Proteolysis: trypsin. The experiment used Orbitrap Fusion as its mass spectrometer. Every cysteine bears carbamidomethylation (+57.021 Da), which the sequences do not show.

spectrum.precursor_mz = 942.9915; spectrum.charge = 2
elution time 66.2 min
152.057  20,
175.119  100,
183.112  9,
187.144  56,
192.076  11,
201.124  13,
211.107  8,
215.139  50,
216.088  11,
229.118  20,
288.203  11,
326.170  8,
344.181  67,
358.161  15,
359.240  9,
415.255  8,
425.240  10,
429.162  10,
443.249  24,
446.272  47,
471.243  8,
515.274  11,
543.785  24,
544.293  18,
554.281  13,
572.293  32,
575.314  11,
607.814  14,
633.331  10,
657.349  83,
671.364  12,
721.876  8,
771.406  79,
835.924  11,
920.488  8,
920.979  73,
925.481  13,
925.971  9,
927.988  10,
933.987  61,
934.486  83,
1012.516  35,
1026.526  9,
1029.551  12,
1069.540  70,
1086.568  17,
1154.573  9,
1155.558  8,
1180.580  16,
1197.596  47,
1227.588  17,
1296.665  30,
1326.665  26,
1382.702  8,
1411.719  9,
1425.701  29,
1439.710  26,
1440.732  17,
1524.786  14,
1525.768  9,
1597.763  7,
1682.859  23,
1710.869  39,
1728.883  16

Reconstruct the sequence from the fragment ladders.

The precursor's neutral mass is 1883.968 Da, given m/z 942.9915 and charge 2+.

From a start of water plus a proton (19.018), the y ions read from the C-terminal end:
y1 175.119: +156.101 = R
y2 288.203: +113.084 = L/I
y3 359.240: +71.037 = A
y4 446.272: +87.032 = S
y5 575.314: +129.042 = E
y 1029.551: +454.237 = an unread stretch
y 1086.568: +57.017 = G
Difference between MH+ and the last y ion: 798.41 = an unread stretch

b ions read from the N-terminal end; the starting point is a proton (1.007):
b2 215.139: +214.132 = a gap (could be L/I + T, in either order)
b3 344.181: +129.042 = E
b4 443.249: +99.068 = V
b5 572.293: +129.044 = E
b6 671.364: +99.071 = V
b 1154.573: +483.209 = an unread stretch
b 1439.710: +285.137 = a gap (could be E + R, or V + W, in either order)
b 1597.763: +158.053 = a gap (could be A + S, or G + T, in either order)
From the last b ion up to MH+ less water: 269.20 = a gap (could be L/I + R, in either order)

The complement of y 1086.568 lies 128.05 from b 671.364: Q
The complement of y 1029.551 lies 298.14 from b 1154.573: an unread stretch
The complement of y 575.314 lies 156.10 from b 1154.573: R

What the steps support is <214.132>EVEVQG<298.14>RESALR; they leave the rest open. Leu and Ile weigh the same, so both are written L.

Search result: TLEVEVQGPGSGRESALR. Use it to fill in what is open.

TL accounts for the 214.132 gap (calc. 214.132).
PGSG accounts for the 298.14 gap (calc. 298.128).
Total: 1883.970 Da calculated, 1883.968 Da from the precursor.

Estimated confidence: near certain, 99%
Identified fragments:
| m/z | ion |
|---|---|
| 175.119 | y1 |
| 657.349 | y13++ |
| 934.486 | p-NH3++ |
| 771.406 | y15++ |
| 1069.540 | y11-NH3 |
| 344.181 | b3 |
| 933.987 | p-H2O++ |
| 187.144 | a2 |
| 215.139 | b2 |
| 1197.596 | y12-NH3 |
| 446.272 | y4 |
| 1710.869 | b17 |
| 1012.516 | y10-NH3 |
| 572.293 | b5 |
| 1296.665 | y13-NH3 |
| 1425.701 | y14-NH3 |
| 1439.710 | b14 |
| 543.785 | y11++ |
| 443.249 | b4 |
| 1682.859 | a17 |
| 229.118 | int(EV) |
| 544.293 | a5 |
| 1086.568 | y11 |
| 358.161 | int(EVE) |
| 607.814 | y12++ |
| 1524.786 | y15-NH3 |
| 554.281 | b5-H2O |
| 201.124 | int(EV-CO) |
| 1029.551 | y10 |
| 671.364 | b6 |
| 515.274 | y10++ |
| 575.314 | y5 |
| 835.924 | y16++ |
| 288.203 | y2 |
| 425.240 | b4-H2O |
| 1154.573 | b12 |
| 359.240 | y3 |
| 1411.719 | a14 |
| 415.255 | a4 |
| 721.876 | y14++ |
| 326.170 | b3-H2O |
| 471.243 | int(LEVE) |
| 211.107 | int(EV-H2O) |
| 1597.763 | b16 |